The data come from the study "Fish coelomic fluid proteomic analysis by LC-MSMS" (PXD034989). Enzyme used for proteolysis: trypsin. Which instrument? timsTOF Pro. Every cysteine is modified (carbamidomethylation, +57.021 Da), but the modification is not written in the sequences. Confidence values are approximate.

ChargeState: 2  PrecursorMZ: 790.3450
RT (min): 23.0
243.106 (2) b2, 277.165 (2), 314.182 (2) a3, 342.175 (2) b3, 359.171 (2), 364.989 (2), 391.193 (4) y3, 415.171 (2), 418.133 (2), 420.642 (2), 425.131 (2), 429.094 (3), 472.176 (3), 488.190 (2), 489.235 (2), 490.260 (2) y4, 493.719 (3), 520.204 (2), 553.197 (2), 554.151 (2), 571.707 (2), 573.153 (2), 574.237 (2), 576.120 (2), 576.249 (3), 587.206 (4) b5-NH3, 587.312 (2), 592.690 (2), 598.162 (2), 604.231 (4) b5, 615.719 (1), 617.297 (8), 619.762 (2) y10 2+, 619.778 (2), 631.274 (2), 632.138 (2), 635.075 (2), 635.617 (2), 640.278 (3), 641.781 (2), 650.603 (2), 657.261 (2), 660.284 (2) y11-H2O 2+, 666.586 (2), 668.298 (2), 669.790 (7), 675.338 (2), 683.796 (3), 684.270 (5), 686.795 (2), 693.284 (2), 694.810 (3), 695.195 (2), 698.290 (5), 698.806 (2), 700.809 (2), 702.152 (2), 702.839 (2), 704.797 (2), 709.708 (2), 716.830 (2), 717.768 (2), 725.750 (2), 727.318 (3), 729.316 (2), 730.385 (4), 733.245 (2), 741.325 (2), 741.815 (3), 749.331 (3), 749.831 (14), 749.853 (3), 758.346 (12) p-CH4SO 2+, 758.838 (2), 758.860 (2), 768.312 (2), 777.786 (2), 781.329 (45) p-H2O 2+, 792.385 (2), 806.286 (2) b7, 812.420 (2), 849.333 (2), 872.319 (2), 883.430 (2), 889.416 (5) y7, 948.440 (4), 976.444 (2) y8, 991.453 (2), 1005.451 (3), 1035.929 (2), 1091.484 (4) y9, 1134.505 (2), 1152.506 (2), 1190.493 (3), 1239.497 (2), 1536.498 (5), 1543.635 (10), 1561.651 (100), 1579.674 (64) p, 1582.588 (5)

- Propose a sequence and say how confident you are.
  #1 QNVM[+15.9949]DSDFHVSER, firm, 99%